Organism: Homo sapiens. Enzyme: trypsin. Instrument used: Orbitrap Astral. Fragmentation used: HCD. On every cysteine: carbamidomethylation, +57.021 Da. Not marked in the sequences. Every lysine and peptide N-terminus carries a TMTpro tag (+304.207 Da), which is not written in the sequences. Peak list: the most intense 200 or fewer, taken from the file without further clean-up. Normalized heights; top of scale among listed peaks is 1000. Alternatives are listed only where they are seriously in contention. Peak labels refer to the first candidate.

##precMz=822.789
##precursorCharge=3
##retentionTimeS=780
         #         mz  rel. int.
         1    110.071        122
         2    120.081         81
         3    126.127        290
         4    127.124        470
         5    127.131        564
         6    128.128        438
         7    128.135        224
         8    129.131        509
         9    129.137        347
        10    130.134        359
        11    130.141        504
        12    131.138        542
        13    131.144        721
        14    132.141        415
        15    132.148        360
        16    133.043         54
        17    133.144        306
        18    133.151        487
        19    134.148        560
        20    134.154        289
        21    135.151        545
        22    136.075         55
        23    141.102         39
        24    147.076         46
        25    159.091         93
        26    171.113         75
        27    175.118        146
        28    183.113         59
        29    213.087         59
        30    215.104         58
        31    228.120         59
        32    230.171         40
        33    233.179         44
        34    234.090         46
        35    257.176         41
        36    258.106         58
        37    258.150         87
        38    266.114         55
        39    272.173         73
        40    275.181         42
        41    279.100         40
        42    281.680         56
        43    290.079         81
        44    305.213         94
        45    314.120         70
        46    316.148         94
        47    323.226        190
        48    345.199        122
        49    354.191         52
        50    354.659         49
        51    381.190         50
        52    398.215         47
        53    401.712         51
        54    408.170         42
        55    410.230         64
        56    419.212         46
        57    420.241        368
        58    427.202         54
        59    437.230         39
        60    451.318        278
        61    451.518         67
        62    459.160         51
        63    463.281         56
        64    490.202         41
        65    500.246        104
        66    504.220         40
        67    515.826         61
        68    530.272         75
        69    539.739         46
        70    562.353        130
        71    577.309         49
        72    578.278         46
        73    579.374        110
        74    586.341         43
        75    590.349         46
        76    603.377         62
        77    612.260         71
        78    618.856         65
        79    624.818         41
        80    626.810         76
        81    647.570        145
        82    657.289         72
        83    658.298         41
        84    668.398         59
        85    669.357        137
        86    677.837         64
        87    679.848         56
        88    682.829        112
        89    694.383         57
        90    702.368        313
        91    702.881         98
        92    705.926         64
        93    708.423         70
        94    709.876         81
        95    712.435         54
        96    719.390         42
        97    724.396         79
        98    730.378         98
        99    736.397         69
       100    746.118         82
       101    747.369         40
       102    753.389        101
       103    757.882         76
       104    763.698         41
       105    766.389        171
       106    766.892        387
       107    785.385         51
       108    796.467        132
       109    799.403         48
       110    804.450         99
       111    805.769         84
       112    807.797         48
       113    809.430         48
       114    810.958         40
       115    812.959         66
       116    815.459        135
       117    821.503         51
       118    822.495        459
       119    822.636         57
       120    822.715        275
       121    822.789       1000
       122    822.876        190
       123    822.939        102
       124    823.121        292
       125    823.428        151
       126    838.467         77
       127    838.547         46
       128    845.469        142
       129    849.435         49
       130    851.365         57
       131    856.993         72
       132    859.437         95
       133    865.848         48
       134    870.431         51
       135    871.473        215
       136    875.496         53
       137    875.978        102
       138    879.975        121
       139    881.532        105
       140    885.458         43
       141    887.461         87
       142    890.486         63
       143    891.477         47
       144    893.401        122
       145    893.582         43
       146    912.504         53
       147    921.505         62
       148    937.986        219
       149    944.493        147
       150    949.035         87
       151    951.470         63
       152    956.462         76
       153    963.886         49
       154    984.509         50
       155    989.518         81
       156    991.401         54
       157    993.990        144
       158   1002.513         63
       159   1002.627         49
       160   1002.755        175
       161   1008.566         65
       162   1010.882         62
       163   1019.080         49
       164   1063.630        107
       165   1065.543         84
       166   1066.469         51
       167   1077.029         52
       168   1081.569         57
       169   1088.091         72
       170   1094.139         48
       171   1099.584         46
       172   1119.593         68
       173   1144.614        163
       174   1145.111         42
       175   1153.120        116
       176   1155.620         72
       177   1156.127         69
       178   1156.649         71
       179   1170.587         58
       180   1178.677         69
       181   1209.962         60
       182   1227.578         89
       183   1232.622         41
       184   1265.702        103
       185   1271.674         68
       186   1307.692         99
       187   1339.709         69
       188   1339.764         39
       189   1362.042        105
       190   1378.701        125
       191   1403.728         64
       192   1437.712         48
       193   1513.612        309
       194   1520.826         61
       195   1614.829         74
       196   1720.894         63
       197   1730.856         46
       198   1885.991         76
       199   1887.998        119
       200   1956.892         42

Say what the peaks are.
451.32 y1 +K, 579.37 y2 +Q, 708.42 y3 +E, 1063.63 y6 +ELL, 1307.69 y8 +ED, 420.24 b1 +D, 804.45 b4 +IRD, 1403.73 b9, 702.37 b9++, 766.89 b10++ +E, 879.98 b12++ +LL, 1888.00 b13 +E, 944.49 b13++, 562.35 y2-NH3, 281.68 y2-NH3++, 709.88 y9-H2O++, 1271.67 b8-NH3, 757.88 b10-H2O++, 871.47 b12-NH3++, 822.79 precursor+++, 305.21 cleaved tag, 126.13 reporter, 127.12 reporter, 127.13 reporter, 128.13 reporter, 128.14 reporter, 129.13 reporter, 129.14 reporter, 130.13 reporter, 130.14 reporter, 131.14 reporter, 131.14 reporter, 132.14 reporter, 132.15 reporter, 133.14 reporter, 133.15 reporter, 134.15 reporter, 134.15 reporter, 135.15 reporter, 823.12 precursor+++ 13C

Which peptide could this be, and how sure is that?
DIRDLLEEDELLEQK (prob. 99%)

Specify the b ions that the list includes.
b1, b4, b9, b10, b12 and b13.